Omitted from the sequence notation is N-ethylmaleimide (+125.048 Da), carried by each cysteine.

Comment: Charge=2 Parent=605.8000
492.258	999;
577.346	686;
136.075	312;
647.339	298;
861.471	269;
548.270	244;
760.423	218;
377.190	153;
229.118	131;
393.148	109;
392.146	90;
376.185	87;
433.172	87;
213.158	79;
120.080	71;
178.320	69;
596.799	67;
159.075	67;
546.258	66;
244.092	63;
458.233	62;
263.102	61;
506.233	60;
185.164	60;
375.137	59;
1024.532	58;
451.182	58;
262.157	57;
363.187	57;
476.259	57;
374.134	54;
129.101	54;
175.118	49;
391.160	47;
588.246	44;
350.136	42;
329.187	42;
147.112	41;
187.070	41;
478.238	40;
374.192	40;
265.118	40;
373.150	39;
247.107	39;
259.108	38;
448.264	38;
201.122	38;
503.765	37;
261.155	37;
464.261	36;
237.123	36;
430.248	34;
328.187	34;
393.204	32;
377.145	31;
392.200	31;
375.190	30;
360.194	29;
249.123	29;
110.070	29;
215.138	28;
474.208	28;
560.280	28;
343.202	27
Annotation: {"129.10": "y1-H2O+", "136.08": "immonium Y", "147.11": "y1+", "159.08": "a2+", "187.07": "b2+", "350.14": "b3+", "363.19": "y3+", "433.17": "b4-H2O+", "451.18": "b4+", "503.77": "y9-H2O++", "546.26": "b5-H2O+", "548.27": "y5+", "596.80": "parent-H2O++", "647.34": "y6+", "760.42": "y7+", "861.47": "y8+", "1024.53": "y9+"}
Assignment: DAYTLVGQSEK 0.99
Elemental formula: C52H83N13O20 | Mass error: -1.9 ppm | Explained intensity: 33% | Backbone bonds with an ion: 7 of 10 | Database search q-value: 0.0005

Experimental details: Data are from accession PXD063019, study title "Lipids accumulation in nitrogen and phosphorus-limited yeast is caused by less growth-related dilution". The study covers Yarrowia lipolytica and Rhodotorula toruloides. Recorded for this sample: strain: IFO0880; material: cells; method: label-free data-dependent acquisition, Orbitrap Fusion Lumos. Cleaved with trypsin. Fragmentation by HCD.